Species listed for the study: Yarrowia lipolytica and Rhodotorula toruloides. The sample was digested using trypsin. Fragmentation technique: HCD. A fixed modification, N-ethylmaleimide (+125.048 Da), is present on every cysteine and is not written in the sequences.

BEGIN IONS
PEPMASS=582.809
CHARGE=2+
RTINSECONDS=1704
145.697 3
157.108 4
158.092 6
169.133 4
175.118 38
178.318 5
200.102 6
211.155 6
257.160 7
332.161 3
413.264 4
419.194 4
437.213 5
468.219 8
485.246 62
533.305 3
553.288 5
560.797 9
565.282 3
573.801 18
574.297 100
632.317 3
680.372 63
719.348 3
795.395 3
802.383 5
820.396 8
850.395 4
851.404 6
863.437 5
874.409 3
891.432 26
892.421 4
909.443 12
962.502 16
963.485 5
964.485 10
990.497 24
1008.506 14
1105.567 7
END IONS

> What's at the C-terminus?
Arginine, R.

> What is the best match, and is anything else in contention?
{"RVNDFSTAVR": 0.99}

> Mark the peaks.
175.118  y1 +R
533.305  y5
680.372  y6 +F
795.395  y7 +D
909.443  y8 +N
1008.506  y9 +V
485.246  b4
632.317  b5 +F
719.348  b6 +S
820.396  b7 +T
891.432  b8 +A
990.497  b9 +V
157.108  y1-H2O
158.092  y1-NH3
257.160  y2-NH3
892.421  y8-NH3
468.219  b4-NH3
802.383  b7-H2O
874.409  b8-NH3
437.213  b8-H2O++
863.437  a8
962.502  a9
573.801  precursor-H2O++
574.297  precursor-NH3++

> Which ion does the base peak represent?
It is precursor-NH3++ at m/z 574.297: the whole peptide after loss of ammonia.